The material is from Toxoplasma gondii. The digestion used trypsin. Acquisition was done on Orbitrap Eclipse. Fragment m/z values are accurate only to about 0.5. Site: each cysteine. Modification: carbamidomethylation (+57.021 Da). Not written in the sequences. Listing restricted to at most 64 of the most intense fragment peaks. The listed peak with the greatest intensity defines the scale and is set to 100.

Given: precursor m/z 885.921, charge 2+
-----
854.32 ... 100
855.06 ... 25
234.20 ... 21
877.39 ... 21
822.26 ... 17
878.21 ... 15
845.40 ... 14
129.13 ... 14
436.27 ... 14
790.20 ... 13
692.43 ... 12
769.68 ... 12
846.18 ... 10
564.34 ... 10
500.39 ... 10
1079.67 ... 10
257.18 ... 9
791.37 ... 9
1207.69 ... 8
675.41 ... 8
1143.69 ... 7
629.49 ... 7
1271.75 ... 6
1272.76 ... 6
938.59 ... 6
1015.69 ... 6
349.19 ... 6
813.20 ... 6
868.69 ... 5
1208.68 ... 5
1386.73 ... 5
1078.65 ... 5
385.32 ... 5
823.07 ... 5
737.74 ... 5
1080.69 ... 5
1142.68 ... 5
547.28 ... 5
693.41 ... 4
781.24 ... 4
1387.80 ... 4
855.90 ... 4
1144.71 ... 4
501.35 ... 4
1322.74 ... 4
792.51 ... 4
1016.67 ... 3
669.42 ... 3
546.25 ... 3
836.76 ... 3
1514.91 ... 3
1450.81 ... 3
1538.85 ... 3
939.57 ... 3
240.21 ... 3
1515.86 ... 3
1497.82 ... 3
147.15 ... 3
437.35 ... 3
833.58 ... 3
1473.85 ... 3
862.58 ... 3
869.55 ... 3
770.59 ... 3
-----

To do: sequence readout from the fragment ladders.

Precursor m/z 885.921 at 2+ works out to 1769.827 Da neutral mass.

Series: y; read from: C-terminus; start: water plus a proton (19.018):
y1 147.15: +128.13 = K/Q
y2 234.20: +87.05 = S
y3 349.19: +114.99 = D
y4 436.27: +87.08 = S
y5 564.34: +128.07 = K/Q
y6 692.43: +128.09 = K/Q
y8 938.59: +246.16 = a gap that could be D + M, or F + V, or M(+15.99) + V
y10 1142.68: +204.09 = a gap that could be F + G, or G + M(+15.99)
y11 1271.75: +129.07 = E
y12 1386.73: +114.98 = D
Last y ion to whole peptide (MH+): 384.10 = a stretch of undetermined residues

b series, read from the N-terminus, beginning at a proton (1.007):
b2 257.18: +256.17 = perhaps K/Q + K/Q
b3 385.32: +128.14 = K/Q
b4 500.39: +115.07 = D
b5 629.49: +129.10 = E
b7 833.58: +204.09 = a gap that could be F + G, or G + M(+15.99)
b9 1079.67: +246.09 = a gap that could be D + M, or F + V, or M(+15.99) + V
b10 1207.69: +128.02 = K/Q

What the steps support is [256.17](K/Q)DE[204.09][246.09](K/Q)(K/Q)SDS(K/Q); they leave the rest open.

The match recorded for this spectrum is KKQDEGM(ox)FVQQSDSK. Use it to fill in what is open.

256.17 = KK (calculated 256.190)
204.09 = GM(ox) (calculated 204.057)
246.09 = FV (calculated 246.137)
The peptide's calculated mass is 1769.825 Da.

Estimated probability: 0.99
Fragment annotation: 147.15 y1, 234.20 y2, 349.19 y3, 436.27 y4, 564.34 y5, 692.43 y6, 938.59 y8, 1142.68 y10, 1271.75 y11, 1386.73 y12, 822.26 y14(2+), 257.18 b2, 385.32 b3, 500.39 b4, 629.49 b5, 833.58 b7, 1079.67 b9, 1207.69 b10, 769.68 b13(2+), 129.13 y1-18, 546.25 y5-18, 547.28 y5-17, 675.41 y6-17, 240.21 b2-17, 669.42 b6-17, 437.35 y4 isotope, 501.35 b4 isotope, 693.41 y6 isotope, 939.57 y8 isotope, 1080.69 b9 isotope, 1208.68 b10 isotope, 1272.76 y11 isotope, 1387.80 y12 isotope